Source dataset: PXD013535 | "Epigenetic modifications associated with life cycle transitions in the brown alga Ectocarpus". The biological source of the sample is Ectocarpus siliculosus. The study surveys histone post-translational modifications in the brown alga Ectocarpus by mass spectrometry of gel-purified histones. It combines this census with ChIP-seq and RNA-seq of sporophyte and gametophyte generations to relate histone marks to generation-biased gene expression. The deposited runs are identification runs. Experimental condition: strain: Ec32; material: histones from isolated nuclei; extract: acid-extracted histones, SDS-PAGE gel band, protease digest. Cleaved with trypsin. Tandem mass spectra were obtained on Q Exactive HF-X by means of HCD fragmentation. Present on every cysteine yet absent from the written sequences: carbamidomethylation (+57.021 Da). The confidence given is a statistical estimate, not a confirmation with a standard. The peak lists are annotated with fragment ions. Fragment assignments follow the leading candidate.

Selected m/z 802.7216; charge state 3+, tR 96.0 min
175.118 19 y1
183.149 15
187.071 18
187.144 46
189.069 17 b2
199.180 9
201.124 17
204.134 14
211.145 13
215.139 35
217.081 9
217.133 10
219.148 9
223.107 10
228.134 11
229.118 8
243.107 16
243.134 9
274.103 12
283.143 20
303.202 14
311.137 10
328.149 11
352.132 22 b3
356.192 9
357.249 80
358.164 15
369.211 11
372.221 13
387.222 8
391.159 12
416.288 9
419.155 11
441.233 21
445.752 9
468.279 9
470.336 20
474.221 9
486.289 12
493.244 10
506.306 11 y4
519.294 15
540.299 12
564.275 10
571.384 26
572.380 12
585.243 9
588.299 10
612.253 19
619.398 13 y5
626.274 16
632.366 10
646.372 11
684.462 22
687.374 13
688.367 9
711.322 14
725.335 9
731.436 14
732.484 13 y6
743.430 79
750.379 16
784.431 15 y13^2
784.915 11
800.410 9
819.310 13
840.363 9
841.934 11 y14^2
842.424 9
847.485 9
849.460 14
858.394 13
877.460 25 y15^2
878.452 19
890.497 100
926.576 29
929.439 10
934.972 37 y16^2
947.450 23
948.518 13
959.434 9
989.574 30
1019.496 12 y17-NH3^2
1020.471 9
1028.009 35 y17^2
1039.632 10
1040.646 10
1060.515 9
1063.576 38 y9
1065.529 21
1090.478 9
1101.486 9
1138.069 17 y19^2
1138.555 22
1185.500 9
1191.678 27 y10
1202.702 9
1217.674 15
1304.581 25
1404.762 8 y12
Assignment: MGYWDADYNVKDTDILALFR
Certainty: 0.99
Alternative assignments: none in contention
Modifications: none | Formula: C110H160N26O33S | Mass error: +2.8 ppm | Bonds covered: 14 of 19 | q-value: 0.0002 | Precursor neutral mass: 2405.143 Da | Order not shown by the fragments: N9-V10, D12-D14, A17-F19
Likely interfering peptide: TLTAVQDAM(ox)LEDLVFPTEIVGK (3+, m/z 802.75): 204.134 = y2 | 215.139 = b2 | 303.202 = y3 | 387.222 = b4 | 416.288 = y4 | 486.289 = b5 | 646.372 = y6 | 743.430 = y7 | 800.410 = b8 | 890.497 = y8 | 947.450 = b9 | 1217.674 = y11